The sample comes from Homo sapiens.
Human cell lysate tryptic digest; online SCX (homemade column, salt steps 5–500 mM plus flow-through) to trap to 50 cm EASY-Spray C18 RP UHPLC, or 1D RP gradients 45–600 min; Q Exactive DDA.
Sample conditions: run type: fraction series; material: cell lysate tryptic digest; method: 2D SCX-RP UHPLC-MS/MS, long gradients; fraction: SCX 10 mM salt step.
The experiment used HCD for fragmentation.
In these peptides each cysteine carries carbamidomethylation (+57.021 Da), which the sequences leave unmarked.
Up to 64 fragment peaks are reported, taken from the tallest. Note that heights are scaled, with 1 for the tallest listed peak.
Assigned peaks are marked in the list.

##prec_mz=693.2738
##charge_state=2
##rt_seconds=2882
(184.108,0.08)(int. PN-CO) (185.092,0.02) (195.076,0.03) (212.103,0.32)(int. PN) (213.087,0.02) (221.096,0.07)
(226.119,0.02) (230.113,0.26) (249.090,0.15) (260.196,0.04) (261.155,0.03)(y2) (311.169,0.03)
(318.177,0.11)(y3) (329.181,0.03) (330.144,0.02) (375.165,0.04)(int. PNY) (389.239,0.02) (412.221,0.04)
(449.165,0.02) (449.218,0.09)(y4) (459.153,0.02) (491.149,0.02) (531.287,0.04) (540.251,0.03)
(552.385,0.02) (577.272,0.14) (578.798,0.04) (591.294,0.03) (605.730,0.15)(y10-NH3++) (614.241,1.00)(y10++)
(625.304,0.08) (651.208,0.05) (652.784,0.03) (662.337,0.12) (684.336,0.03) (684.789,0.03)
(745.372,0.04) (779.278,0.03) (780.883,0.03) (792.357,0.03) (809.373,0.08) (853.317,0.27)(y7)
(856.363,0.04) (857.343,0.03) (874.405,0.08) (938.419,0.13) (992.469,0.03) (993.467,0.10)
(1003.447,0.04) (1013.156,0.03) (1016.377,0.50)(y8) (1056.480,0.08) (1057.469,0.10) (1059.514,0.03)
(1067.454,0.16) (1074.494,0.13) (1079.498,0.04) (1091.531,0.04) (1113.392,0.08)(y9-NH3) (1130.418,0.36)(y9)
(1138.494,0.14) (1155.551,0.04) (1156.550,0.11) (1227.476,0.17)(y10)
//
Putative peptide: SAPNYCDQ[+0.9840]MGNK
Reliability: 0.99
Modified residues: deamidation on Q8 | Monoisotopic mass: 1384.5388 Da | Precursor error: -4.1 ppm | Bonds covered: 7 of 11